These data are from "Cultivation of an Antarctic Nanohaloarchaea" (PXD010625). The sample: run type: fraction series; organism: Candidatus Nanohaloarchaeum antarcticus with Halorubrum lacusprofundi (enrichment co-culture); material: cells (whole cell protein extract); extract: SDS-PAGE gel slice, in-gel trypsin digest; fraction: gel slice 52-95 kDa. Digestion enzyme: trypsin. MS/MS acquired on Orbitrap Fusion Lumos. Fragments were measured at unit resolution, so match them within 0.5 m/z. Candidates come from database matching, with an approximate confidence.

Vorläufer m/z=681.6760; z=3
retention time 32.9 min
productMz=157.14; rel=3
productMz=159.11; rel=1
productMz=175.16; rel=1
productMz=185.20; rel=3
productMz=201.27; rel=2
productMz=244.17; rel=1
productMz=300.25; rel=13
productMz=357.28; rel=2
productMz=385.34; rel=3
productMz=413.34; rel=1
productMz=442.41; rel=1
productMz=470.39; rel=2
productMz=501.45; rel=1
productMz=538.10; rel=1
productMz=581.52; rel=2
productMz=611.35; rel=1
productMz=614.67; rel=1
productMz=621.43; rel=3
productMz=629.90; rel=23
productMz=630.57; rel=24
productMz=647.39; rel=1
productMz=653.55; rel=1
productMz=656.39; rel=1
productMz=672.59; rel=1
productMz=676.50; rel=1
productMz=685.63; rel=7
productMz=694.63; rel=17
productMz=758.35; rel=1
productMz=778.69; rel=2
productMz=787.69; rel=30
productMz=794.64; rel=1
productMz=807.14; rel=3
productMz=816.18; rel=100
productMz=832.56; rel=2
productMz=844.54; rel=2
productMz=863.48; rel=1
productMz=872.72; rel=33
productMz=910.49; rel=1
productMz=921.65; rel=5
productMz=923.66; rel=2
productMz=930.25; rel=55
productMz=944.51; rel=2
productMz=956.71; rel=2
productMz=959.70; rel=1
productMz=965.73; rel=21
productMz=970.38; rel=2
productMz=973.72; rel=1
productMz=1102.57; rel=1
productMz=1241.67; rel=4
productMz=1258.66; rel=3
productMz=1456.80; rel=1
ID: LADLGWEPSIESDEAVRR
Est. probability: 0.99
Mods: none; Calculated mass: 2042.0069 Da; Mass error: -0.3 ppm; Matched intensity: 86%; Backbone bonds with an ion: 8 of 17; Neutral mass: 2042.006 Da; Order not shown by the fragments: P8-D13, E14-R18
Peaks accounted for:
185.20 b2
300.25 b3
385.34 a4
470.39 b5
629.90 y11²⁺
630.57 y5
685.63 y12-H2O²⁺
694.63 y12²⁺
787.69 y13²⁺
807.14 y14-H2O²⁺
816.18 y14²⁺
872.72 y15²⁺
930.25 y16²⁺
965.73 y17²⁺
1241.67 y11-NH3
1258.66 y11